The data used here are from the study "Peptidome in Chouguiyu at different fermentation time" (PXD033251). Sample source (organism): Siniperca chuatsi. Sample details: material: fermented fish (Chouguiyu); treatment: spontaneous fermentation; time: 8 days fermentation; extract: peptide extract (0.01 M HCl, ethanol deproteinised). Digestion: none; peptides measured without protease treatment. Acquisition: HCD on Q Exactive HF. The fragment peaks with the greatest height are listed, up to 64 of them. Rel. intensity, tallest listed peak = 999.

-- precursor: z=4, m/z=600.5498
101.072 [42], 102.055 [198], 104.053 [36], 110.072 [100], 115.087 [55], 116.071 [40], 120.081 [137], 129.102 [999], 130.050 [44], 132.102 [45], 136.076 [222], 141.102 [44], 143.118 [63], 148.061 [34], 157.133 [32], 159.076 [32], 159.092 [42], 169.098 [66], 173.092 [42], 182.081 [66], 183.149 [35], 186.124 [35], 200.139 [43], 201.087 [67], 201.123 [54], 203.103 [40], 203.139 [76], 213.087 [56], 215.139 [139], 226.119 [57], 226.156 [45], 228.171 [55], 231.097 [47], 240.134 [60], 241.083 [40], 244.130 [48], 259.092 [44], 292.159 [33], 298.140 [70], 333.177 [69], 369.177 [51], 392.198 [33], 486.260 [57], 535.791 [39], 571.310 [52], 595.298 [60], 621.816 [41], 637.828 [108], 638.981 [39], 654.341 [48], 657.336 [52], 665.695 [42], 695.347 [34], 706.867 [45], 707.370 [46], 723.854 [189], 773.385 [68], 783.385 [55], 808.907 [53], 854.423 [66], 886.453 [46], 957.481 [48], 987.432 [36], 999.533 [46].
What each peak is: 333.18: y(3), 637.83: y(10)(2+), 695.35: y(11)(2+), 723.85: y(12)(2+), 773.39: y(13)(2+), 808.91: y(14)(2+), 957.48: y(17)(2+), 228.17: b(2), 486.26: b(4), 292.16: b(5)(2+), 654.34: b(6), 783.39: b(7), 392.20: b(7)(2+), 854.42: b(8), 535.79: y(9)-H2O(2+), 298.14: int. EPA, 369.18: int. PAEA, 102.06: imm. E, 159.09: imm. W
Possible peptides: {"VKEEPAEAVGDWRKNIEDKAD": "probable, 90%"}
Modified residues: none
Formula: C103H163N29O37
Calculated mass: 2398.1765 Da
Precursor mass error: -2.7 ppm
Cleavages seen: 10 of 20
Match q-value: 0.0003
Protein: Troponin I (B9VJM2)